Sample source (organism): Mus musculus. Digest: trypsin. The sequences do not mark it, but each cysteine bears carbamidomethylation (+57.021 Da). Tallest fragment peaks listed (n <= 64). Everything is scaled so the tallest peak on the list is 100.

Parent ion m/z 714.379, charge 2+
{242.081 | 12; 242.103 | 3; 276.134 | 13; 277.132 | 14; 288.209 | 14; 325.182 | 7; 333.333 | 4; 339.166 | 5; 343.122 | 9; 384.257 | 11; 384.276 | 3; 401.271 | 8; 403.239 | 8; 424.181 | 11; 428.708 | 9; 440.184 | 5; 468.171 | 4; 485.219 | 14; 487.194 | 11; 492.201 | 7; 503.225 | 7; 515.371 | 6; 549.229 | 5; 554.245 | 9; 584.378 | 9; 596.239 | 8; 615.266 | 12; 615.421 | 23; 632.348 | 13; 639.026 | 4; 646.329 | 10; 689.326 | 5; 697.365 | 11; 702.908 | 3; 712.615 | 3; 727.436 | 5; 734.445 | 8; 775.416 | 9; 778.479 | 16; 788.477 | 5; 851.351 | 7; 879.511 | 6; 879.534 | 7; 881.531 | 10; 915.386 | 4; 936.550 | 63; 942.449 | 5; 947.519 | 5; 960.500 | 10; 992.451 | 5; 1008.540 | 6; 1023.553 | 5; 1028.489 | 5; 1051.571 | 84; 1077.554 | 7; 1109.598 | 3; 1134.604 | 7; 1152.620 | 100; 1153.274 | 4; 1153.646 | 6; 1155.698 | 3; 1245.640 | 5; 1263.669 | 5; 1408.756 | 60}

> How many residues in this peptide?
The peptide has 12 residues.

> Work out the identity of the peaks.
615.421: y5
778.479: y6 +Y
879.534: y7 +T
936.550: y8 +G
1051.571: y9 +D
1152.620: y10 +T
276.134: b2 +FQ
492.201: b4 +TD
549.229: b5 +G
384.257: y3-NH3
1134.604: y10-H2O
1263.669: y11-NH3

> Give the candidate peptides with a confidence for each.
FQTDGTYTLIIR (confident)